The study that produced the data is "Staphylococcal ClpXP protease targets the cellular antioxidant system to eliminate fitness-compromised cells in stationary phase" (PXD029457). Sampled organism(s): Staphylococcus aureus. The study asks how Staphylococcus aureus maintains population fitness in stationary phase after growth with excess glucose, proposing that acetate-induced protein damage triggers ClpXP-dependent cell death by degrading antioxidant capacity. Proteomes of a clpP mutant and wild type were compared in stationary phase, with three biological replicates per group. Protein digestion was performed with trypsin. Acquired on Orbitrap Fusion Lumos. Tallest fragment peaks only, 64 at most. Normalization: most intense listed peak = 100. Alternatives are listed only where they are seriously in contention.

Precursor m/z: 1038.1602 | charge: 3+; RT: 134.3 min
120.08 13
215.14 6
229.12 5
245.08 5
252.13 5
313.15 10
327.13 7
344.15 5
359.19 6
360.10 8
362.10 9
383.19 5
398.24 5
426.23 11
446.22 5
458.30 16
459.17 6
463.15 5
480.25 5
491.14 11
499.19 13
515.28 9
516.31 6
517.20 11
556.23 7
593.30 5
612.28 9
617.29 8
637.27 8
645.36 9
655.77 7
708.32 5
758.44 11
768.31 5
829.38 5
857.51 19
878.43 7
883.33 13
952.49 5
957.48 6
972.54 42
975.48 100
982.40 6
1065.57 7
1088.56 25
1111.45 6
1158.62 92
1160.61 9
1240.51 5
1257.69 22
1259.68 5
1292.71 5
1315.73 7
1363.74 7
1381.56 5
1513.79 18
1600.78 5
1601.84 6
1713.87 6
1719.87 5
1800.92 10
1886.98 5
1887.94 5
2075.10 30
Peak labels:
359.19 → y3 +PDK
446.22 → y4 +S
593.30 → y5 +F
708.32 → y6 +D
878.43 → y8 +GL
975.48 → y9 +P
1088.56 → y10 +I
1513.79 → y14
327.13 → b3 +PDN
637.27 → b5 +YF
768.31 → b6 +M
883.33 → b7 +D
982.40 → b8 +V
1111.45 → b9 +E
1381.56 → b12 +QAA
957.48 → y9-H2O
1713.87 → y16-H2O
313.15 → int. PTN
344.15 → int. DVE
383.19 → int. PGLD
426.23 → int. PTNI
556.23 → int. NYFM
617.29 → int. PGLDFS
120.08 → immonium F
Suggested sequence: PDNYFMDVEQAAFAPTNIIPGLDFSPDK
Match probability: 99%
Modifications: none
Calculated monoisotopic mass: 3111.4536 Da
Error: +1.7 ppm
Intensity explained: 39%
Observed mass: 3111.459 Da
Peptide ends: one end was not made by the enzyme